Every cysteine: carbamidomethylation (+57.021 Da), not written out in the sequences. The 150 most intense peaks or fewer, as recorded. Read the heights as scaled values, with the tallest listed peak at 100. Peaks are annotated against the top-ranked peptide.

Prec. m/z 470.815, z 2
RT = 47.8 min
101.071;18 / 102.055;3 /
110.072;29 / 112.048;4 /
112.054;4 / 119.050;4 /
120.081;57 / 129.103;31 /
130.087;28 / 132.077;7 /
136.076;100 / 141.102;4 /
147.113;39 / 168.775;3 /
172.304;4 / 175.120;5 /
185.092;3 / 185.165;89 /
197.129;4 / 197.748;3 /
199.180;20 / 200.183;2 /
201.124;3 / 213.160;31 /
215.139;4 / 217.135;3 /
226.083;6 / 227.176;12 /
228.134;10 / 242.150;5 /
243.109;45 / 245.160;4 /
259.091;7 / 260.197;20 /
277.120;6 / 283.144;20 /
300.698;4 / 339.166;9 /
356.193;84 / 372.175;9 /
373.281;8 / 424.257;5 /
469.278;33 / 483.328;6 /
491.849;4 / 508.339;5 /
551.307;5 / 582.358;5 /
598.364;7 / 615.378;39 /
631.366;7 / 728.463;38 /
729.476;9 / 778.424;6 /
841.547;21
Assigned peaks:
mz,ion
147.113,y(1)
260.197,y(2)
373.281,y(3)
615.378,y(5)
728.463,y(6)
841.547,y(7)
213.160,b(2)
129.103,y(1)-H2O
130.087,y(1)-NH3
483.328,y(4)-H2O
185.165,a(2)
356.193,internal-INQ
469.278,internal-LINQ
101.071,immonium Q
Top candidate: VLINQLLK, high, 99%
Theoretical neutral mass: 939.6117 Da; Intensity explained: 52%; Protein match: Magnesium transporter MgtE (mgtE, S5ZKX2); Location: 120-127; Observed mass: 939.615 Da

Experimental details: Recorded for this sample: organism: Treponema pedis; material: cell pellet. Protease: trypsin. Acquired on Q Exactive.